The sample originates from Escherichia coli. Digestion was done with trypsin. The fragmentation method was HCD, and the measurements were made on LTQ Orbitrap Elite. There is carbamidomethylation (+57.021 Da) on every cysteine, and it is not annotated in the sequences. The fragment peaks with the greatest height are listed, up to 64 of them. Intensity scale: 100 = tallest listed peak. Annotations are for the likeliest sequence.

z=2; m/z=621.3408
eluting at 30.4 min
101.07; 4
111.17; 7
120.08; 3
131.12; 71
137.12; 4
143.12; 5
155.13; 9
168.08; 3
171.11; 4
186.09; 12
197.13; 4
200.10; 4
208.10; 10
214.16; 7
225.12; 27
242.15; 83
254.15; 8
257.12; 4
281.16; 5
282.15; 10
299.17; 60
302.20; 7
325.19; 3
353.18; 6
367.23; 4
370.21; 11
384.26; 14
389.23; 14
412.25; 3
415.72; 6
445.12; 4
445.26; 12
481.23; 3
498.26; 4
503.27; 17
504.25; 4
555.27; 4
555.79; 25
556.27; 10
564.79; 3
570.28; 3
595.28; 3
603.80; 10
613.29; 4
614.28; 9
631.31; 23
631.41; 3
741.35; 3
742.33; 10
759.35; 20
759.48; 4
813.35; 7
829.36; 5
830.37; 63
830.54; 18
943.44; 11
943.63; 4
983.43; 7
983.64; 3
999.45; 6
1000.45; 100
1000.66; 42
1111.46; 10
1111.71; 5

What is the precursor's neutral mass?
It is 1240.667 Da, since (m/z − 1.00728) × 2 gives that value.

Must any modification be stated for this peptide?
Yes, the following: a heavy SILAC label on K11.

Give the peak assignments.
155.13: y1+ +K(+8.01), 302.20: y2+ +F, 389.23: y3+ +S, 503.27: y4+ +N, 415.72: y7++ +AQQ, 242.15: b2+ +LQ, 299.17: b3+ +G, 137.12: y1-H2O+, 555.79: y10-H2O++, 225.12: b2-NH3+, 281.16: b3-H2O+, 282.15: b3-NH3+, 214.16: a2+, 370.21: internal-QGIA, 101.07: immonium Q, 120.08: immonium F

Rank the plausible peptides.
LQGIAQQNSFK(+8.01)
ID confidence: very high

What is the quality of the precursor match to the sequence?
Referenced to the computed m/z of 621.3400, the error is +1.2 ppm.

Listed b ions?
b2 and b3.

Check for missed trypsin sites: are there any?
No missed sites.

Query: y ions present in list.
y1, y2, y3, y4 and y7.